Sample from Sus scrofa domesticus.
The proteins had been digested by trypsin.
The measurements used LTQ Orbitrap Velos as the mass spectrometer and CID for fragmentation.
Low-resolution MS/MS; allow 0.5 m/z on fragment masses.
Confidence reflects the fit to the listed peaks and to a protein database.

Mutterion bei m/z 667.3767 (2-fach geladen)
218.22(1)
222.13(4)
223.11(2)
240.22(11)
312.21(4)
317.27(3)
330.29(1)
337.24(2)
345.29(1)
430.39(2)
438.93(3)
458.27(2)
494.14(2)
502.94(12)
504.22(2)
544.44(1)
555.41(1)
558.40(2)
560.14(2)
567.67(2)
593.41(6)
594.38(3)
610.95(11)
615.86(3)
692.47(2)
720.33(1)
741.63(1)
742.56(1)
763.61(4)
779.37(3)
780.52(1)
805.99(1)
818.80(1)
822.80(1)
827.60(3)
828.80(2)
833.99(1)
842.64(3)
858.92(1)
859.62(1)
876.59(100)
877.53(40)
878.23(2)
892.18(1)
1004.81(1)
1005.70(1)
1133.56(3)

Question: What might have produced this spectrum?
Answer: ISEKPSVYLAAR (99%)

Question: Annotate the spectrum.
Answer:
* 317.27 = y(3)+
* 593.41 = y(5)+
* 692.47 = y(6)+
* 779.37 = y(7)+
* 876.59 = y(8)+
* 438.93 = y(8)++
* 502.94 = y(9)++
* 1133.56 = y(10)+
* 610.95 = y(11)++
* 458.27 = b(4)+
* 558.40 = y(10)-H2O++
* 312.21 = b(3)-H2O+
* 594.38 = y(5)+ isotope
* 780.52 = y(7)+ isotope
* 877.53 = y(8)+ isotope

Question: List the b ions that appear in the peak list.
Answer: b4.

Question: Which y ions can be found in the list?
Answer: y3, y5, y6, y7, y8, y9, y10 and y11.

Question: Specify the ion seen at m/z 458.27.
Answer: The peak at m/z 458.27 is b(4)+: the first 4 residues (ISEK), charge 1+.

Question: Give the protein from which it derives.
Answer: Cylicin N-terminal domain-containing protein (A0A8D1BR30), residues 70 to 81; the same sequence is also encoded elsewhere (other genes: 11).